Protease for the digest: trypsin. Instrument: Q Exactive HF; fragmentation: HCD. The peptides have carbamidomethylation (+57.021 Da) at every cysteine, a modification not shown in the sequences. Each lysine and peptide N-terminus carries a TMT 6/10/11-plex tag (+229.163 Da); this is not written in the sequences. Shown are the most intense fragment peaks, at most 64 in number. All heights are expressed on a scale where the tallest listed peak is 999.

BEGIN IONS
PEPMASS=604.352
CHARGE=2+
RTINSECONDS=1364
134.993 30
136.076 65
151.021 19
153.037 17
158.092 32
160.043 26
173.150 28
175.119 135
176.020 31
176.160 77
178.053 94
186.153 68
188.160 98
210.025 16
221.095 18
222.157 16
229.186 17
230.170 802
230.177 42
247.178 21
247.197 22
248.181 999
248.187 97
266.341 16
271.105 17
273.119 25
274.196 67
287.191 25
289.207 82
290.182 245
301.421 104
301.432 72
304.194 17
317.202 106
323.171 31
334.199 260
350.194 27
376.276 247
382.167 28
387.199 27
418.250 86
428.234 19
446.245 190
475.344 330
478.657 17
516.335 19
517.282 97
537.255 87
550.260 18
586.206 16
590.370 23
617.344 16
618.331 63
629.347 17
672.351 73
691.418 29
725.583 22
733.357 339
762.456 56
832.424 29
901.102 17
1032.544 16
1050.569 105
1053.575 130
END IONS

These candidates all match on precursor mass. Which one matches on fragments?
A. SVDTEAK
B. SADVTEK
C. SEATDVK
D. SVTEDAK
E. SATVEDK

C.

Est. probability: 99%
Identified fragments: y1 376.276; y2 475.344; y3 590.370; y4 691.418; y5 762.456; b1 317.202; b2 446.245; b3 517.282; b4 618.331; b5 733.357; b6 832.424; b2-H2O 428.234; a1 289.207; a2 418.250; whole tag 230.170